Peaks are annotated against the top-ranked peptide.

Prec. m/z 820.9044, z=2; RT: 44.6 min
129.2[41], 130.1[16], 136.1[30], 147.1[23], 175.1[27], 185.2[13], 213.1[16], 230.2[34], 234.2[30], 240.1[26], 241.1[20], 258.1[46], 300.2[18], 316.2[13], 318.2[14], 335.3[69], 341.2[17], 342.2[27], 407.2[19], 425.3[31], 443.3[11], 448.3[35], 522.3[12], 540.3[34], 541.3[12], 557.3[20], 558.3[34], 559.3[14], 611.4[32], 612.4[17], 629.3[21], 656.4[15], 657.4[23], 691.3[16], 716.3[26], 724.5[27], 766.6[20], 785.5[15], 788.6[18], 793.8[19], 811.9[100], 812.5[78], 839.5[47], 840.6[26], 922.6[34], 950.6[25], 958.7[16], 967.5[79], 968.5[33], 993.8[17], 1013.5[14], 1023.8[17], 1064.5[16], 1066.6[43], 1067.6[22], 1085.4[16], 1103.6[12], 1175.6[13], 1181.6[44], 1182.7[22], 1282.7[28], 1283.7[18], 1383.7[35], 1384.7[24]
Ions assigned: 147.1 y1, 234.2 y2, 335.3 y3, 448.3 y4, 611.4 y5, 724.5 y6, 839.5 y7, 967.5 y8, 1066.6 y9, 1181.6 y10, 1282.7 y11, 1383.7 y12, 258.1 b2, 129.2 y1-H2O, 318.2 y3-NH3, 950.6 y8-NH3, 240.1 b2-H2O, 341.2 b3-H2O, 342.2 b3-NH3, 443.3 b4-NH3, 557.3 b5-H2O, 558.3 b5-NH3, 656.4 b6-H2O, 657.4 b6-NH3, 1013.5 b9-NH3, 1175.6 b10-H2O, 230.2 a2, 811.9 precursor-H2O^2, 136.1 imm Y, 559.3 b5-NH3 isotope, 612.4 y5 isotope, 840.6 y7 isotope, 968.5 y8 isotope, 1067.6 y9 isotope, 1182.7 y10 isotope, 1283.7 y11 isotope, 1384.7 y12 isotope
Peptide call: QETTDVQDLYITSK
Estimated confidence: confident, 99%
Competing matches: nothing close
Formula: C70H113N17O28
Precursor mass error: +0.1 ppm
Bonds covered: 12 of 13
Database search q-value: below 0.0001
Source protein: Microtubule-actin cross-linking factor 1, isoforms 1/2/3/4 (Macf1, Q9QXZ0)
Location: 3110-3123
Residues whose order the peaks leave open: Q1-E2

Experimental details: Source organism: Mus musculus. Experimental condition: strain: TX1072 female embryonic stem cell line or derived clone; material: embryonic stem cell nuclear extract; extract: anti-FLAG immunoprecipitation, on-bead digest. Digestion enzyme: trypsin. Spectra were acquired by HCD fragmentation; the instrument was Orbitrap Fusion. Fragments were measured at unit resolution, so match them within 0.5 m/z.